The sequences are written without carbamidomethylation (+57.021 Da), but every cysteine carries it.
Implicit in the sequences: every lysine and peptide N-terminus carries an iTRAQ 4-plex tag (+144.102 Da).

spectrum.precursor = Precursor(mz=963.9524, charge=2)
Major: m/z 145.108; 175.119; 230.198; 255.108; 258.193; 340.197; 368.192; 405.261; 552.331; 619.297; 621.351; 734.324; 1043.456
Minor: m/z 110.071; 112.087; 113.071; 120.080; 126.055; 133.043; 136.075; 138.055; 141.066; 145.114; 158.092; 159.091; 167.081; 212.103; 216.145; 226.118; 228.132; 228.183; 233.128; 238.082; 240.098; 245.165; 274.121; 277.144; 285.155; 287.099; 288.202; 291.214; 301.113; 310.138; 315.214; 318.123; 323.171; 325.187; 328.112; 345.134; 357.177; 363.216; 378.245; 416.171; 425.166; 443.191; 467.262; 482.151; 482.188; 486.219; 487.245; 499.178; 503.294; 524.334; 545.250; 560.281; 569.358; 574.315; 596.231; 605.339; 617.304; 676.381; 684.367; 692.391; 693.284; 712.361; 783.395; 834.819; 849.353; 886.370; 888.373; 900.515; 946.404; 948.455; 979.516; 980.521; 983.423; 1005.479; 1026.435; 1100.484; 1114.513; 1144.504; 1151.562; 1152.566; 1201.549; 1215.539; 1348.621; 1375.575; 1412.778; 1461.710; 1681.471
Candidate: IFFCATPPDDGNLCR
Confidence in the match: 99%
Elemental formula: C81[13C]3H127N22[15N]O25S2 | Error: +0.9 ppm | Cleavages seen: 11 of 14 | Organism: Mus musculus | Specificity: one end was not made by the enzyme | Order taken from the database: G11-C14
Fragment ions: 619.30 [y5]; 145.11 [tag ion]; 175.12 [y1]; 258.19 [b1]; 734.32 [y6]; 1043.46 [y9]; 405.26 [b2]; 552.33 [b3]; 230.20 [a1]; 524.33 [a3]; 318.12 [y2-NH3]; 1026.44 [y9-NH3]; 120.08 [immonium F]; 1144.50 [y10]; 416.17 [y7-H2O++]; 684.37 [a4]; 596.23 [int PPDDGN]; 425.17 [int PPDD]; 133.04 [immonium C(cam)]; 158.09 [y1-NH3]; 712.36 [b4]; 545.25 [y4-NH3]; 946.40 [y8]; 1215.54 [y11]; 310.14 [int PPD]; 1375.58 [y12]; 499.18 [int PDDGN]; 287.10 [int DGN]; 482.19 [int PPDDG]; 285.16 [int GNL]; 328.11 [int PDD]; 112.09 [immonium R-NH3]; 849.35 [y7]; 274.12 [int LC]; 228.13 [int NL]; 783.40 [b5]

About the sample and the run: The specimen is from Mus musculus. Conditions of this sample: material: sperm; itraq mix: Cmtm4 knockout and wild type. Enzyme: trypsin. The peptides were measured on Q Exactive.